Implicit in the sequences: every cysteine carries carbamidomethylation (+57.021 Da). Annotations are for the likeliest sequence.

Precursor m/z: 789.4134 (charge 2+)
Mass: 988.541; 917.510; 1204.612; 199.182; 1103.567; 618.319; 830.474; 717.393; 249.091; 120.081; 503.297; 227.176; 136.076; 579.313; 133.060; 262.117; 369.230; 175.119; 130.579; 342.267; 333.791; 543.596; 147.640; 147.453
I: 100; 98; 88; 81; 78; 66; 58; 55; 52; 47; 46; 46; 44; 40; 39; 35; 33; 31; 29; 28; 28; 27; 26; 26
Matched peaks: 175.119: y1 | 199.182: a2 | 227.176: b2 | 249.091: internal-M[Oxidation]T | 503.297: y4 | 618.319: y5 | 717.393: y6 | 830.474: y7 | 917.510: y8 | 988.541: y9 | 1103.567: y10 | 1204.612: y11
Peptide call: LIM[Oxidation]TDASLVDLNTR
Confidence in the match: high
Molecular formula: C66H116N18O24S | Calculated monoisotopic mass: 1576.8131 Da | Precursor error: -0.5 ppm | Bond coverage: 10 of 13 | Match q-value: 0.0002 | Source protein: Mitochondrial amidoxime reducing component 2 (MTARC2, Q969Z3) | Location: 213-226 | Cleavage: one end was not made by the enzyme | Order taken from the database: L11-T13

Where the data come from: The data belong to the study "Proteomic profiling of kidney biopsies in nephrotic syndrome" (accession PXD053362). In terms of species, the sample is from Homo sapiens. Sample conditions: material: laser-microdissected kidney biopsy tissue (FFPE); clinical group: idiopathic nephrotic syndrome. The protease used was trypsin. The fragmentation method was HCD, and the measurements were made on Orbitrap Exploris 480.